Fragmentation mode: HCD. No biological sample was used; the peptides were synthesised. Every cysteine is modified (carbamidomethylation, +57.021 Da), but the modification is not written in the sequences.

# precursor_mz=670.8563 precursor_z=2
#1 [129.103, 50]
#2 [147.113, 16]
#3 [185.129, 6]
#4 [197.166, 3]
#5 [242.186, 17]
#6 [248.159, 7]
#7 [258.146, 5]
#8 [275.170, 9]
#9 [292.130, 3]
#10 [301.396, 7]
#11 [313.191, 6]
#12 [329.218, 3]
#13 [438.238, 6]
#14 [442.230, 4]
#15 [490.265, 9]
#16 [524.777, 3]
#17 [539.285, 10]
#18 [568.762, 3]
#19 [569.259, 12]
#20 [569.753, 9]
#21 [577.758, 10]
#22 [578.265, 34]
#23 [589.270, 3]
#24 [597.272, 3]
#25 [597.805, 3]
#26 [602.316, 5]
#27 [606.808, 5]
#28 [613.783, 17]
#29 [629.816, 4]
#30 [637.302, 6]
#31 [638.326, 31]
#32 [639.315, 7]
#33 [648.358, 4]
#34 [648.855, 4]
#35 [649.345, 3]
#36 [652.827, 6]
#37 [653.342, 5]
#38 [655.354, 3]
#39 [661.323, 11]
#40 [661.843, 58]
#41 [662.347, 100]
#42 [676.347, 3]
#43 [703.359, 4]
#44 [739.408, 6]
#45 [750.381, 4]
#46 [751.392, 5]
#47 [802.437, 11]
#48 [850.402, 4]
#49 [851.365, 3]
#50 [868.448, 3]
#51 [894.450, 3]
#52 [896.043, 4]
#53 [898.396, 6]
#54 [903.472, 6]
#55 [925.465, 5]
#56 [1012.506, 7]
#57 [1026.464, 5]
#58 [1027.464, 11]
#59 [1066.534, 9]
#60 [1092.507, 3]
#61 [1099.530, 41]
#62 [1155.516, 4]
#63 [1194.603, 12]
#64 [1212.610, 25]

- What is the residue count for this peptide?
  Peptide length = 12 residues.

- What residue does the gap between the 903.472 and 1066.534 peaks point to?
  Taking the difference yields 163.062, in agreement with tyrosine (Y), residue mass 163.063.

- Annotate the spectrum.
  147.113,y1 +K
275.170,y2 +Q
438.238,y3 +Y
539.285,y4 +T
739.408,y6 +TV
868.448,y7 +E
925.465,y8 +G
1012.506,y9 +S
1099.530,y10 +S
1212.610,y11 +L
606.808,y11^2+
242.186,b2 +KL
329.218,b3 +S
602.316,b6 +SGE
703.359,b7 +T
802.437,b8 +V
903.472,b9 +T
1066.534,b10 +Y
1194.603,b11 +Q
597.805,b11^2+
129.103,y1-18
258.146,y2-17
524.777,b10-18^2+
661.843,parent-18^2+
662.347,parent-17^2+
292.130,internal YQ

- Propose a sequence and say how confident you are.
  * KLSSGETVTYQK [99%]

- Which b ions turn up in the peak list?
  b2, b3, b6, b7, b8, b9, b10 and b11.

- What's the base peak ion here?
  The identity of the m/z 662.347 peak is parent-17^2+: the whole peptide after loss of ammonia.